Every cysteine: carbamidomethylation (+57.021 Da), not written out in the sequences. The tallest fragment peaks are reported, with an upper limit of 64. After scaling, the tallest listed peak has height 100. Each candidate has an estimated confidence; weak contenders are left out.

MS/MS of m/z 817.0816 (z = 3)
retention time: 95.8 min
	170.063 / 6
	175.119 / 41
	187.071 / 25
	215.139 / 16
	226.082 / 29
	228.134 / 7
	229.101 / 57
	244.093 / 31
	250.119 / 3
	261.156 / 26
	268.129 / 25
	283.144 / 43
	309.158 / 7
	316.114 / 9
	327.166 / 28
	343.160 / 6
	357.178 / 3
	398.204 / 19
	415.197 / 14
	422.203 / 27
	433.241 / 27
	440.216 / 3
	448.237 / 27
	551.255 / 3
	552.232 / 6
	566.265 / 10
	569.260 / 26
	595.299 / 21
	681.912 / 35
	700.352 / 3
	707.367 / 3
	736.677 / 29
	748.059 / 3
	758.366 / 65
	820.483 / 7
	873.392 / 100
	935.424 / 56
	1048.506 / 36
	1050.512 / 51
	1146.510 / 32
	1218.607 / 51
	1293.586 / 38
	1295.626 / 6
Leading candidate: ENLTEIPSTFVGIINDCITANK 90%
Monoisotopic mass: 2448.2206 Da
Precursor error: +1.0 ppm
Matched intensity: 28%
Backbone bonds with an ion: 8 of 21
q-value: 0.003
Observed mass: 2448.223 Da
Order not fixed by the main ion series: E1-N2, T4-I6, P7-V11, G12-I13, N15-I18, T19-A20, N21-K22
Ions assigned:
- b2-H2O, 226.08
- b2, 244.09
- y2, 261.16
- internal IND, 343.16
- b3, 357.18
- y4, 433.24
- b4-H2O, 440.22
- b5-H2O, 569.26
- b6, 700.35
- y8, 935.42
- y9, 1048.51
- y11, 1218.61

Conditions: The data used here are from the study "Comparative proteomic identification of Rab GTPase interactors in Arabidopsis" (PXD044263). The biological material was derived from Arabidopsis thaliana. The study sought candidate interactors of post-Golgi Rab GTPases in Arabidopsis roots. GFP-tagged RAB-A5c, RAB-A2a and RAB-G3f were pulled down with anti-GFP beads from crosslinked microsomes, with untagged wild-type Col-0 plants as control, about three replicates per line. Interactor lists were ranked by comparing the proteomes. Conditions of this sample: strain: Col-0; material: roots; treatment: naphthyl acetic acid; dose: 5 µM; time: 3 days after treatment (17 days growth); medium: 0.3x Murashige and Skoog, 1% sucrose, liquid; extract: anti-GFP co-immunoprecipitation of crosslinked microsomes. Proteolysis was carried out with trypsin. The experiment used Q Exactive as its mass spectrometer.